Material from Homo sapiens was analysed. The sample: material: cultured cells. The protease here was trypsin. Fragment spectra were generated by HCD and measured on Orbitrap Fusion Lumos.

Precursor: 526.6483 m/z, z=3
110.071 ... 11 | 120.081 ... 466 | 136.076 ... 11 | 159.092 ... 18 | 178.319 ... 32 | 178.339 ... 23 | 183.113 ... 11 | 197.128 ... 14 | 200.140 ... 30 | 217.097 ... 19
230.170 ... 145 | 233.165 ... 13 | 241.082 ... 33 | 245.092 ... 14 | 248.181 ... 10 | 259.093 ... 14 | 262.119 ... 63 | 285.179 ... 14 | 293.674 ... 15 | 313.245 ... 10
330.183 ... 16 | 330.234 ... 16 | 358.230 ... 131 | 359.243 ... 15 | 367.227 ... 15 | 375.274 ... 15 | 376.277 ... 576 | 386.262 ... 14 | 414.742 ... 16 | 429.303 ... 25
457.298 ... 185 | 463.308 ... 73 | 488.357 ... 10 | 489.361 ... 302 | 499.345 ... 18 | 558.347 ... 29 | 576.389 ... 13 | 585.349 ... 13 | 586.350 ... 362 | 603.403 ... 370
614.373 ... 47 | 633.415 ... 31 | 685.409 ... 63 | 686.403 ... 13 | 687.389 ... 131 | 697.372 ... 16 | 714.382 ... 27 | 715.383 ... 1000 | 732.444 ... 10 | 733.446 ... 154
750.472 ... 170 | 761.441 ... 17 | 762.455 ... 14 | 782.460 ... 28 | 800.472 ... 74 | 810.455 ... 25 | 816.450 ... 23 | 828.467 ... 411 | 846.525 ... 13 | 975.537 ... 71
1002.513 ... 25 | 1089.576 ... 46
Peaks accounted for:
715.383,b4+
376.277,y1+
120.081,imm F
828.467,b5+
603.403,y3+
489.361,y2+
457.298,b2+
750.472,y4+
733.446,y4-NH3+
230.170,tag ion
358.230,b1+
687.389,a4+
800.472,a5+
975.537,b6+
262.119,int. FN
1089.576,b7+
241.082,int. EE-H2O
558.347,a3+
429.303,a2+
810.455,b5-H2O+
330.234,a1+
697.372,b4-H2O+
367.227,y4-NH3++
259.093,int. EE
846.525,y5-NH3+
Potential peptides:
- [TMT6plex]-QVEEIFNLK[TMT6plex] (99%)
Mods: a TMT 6/10/11-plex tag on the N-terminus and a TMT 6/10/11-plex tag on K9 | Formula: C67[13C]8H122N14[15N]2O20 | Mass error: +0.0 ppm | Share of listed intensity explained: 80% | Cleavages seen: 7 of 8 | Organism: Homo sapiens | Stretches of unproven order: none